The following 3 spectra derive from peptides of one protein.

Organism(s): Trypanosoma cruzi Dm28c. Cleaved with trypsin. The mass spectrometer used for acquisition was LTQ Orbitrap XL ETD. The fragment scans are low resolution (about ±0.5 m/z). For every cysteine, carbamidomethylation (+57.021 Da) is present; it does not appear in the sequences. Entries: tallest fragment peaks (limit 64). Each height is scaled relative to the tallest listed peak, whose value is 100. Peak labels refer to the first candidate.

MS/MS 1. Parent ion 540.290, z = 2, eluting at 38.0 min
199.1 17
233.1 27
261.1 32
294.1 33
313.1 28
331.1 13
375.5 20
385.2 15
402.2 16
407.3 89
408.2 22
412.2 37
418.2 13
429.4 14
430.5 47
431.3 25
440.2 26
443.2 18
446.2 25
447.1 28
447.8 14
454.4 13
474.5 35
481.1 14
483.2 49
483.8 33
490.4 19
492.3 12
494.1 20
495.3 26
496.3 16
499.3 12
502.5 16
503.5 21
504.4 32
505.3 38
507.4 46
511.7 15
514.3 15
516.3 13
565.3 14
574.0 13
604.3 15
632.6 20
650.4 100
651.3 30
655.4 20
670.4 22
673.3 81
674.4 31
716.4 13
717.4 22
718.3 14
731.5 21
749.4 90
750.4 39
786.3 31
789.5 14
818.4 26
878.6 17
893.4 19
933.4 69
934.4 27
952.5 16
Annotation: 294.1 -> y2 +FK, 407.3 -> y3 +L, 650.4 -> y5 +KD, 749.4 -> y6 +V, 375.5 -> y6^2+, 878.6 -> y7 +E, 483.2 -> y8^2+ +S, 331.1 -> b4, 673.3 -> b7 +VKD, 786.3 -> b8 +L, 933.4 -> b9 +F, 313.1 -> b4-18, 412.2 -> b5-18, 402.2 -> a5, 408.2 -> y3 13C, 651.3 -> y5 13C, 674.4 -> b7 13C, 750.4 -> y6 13C, 934.4 -> b9 13C
Leading candidate: GGSEVKDLFK
Assignment confidence: 0.99

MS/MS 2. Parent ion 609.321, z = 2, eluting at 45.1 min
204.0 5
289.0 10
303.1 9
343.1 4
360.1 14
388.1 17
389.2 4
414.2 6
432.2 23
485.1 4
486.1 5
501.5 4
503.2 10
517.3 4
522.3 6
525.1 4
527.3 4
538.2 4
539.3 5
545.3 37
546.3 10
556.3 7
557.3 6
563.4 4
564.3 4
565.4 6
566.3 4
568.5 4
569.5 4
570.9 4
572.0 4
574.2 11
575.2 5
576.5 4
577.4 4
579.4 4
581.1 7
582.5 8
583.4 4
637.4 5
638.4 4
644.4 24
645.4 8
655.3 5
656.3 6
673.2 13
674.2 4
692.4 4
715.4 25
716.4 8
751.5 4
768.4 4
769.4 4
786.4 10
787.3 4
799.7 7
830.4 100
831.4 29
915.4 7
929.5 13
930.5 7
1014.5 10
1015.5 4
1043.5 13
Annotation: 204.0 -> y2 +GK, 303.1 -> y3 +V, 432.2 -> y4 +E, 545.3 -> y5 +L, 644.4 -> y6 +V, 715.4 -> y7 +A, 830.4 -> y8 +D, 929.5 -> y9 +V, 1043.5 -> y10 +N, 289.0 -> b3 +SSN, 388.1 -> b4 +V, 503.2 -> b5 +D, 574.2 -> b6 +A, 673.2 -> b7 +V, 786.4 -> b8 +L, 915.4 -> b9 +E, 1014.5 -> b10 +V, 414.2 -> y4-18, 527.3 -> y5-18, 485.1 -> b5-18, 486.1 -> b5-17, 655.3 -> b7-18, 656.3 -> b7-17, 768.4 -> b8-18, 769.4 -> b8-17, 360.1 -> a4, 389.2 -> b4 13C, 546.3 -> y5 13C, 575.2 -> b6 13C, 645.4 -> y6 13C, 674.2 -> b7 13C, 716.4 -> y7 13C, 787.3 -> b8 13C, 831.4 -> y8 13C, 930.5 -> y9 13C, 1015.5 -> b10 13C
Leading candidate: SSNVDAVLEVGK
Assignment confidence: 0.99

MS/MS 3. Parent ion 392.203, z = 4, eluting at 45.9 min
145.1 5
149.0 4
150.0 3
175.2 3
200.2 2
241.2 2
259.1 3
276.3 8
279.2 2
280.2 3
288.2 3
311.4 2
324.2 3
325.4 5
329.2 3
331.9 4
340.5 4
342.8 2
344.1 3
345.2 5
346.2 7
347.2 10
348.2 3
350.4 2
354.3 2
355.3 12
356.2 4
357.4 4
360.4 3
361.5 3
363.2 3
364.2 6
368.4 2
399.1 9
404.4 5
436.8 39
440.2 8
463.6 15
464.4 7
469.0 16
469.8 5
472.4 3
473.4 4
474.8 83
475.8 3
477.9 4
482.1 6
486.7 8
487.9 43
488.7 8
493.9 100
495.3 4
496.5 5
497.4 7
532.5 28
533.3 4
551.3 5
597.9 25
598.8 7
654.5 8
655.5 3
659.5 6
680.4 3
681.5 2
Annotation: 175.2 -> y1 +R, 404.4 -> y3 +TK, 551.3 -> y4 +F, 276.3 -> y4^2+, 680.4 -> y5 +E, 463.6 -> y7^2+ +FV, 532.5 -> y8^2+ +H, 597.9 -> y9^2+ +M, 399.1 -> y9^3+, 654.5 -> y10^2+ +L, 436.8 -> y10^3+, 474.8 -> y11^3+ +N, 493.9 -> y12^3+ +G, 145.1 -> b2 +SG, 259.1 -> b3 +N, 355.3 -> b4-17 or y8^3+
Leading candidate: SGNLMHFVEFTKR
Assignment confidence: 0.99

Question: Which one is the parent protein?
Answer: Uncharacterized protein (TCDM_08541, V5BGQ4).

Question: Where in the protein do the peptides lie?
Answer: GGSEVKDLFK (66-75), SSNVDAVLEVGK (202-213), SGNLMHFVEFTKR (225-237).

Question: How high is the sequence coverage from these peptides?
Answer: That is 35 of 280 residues, so 12%.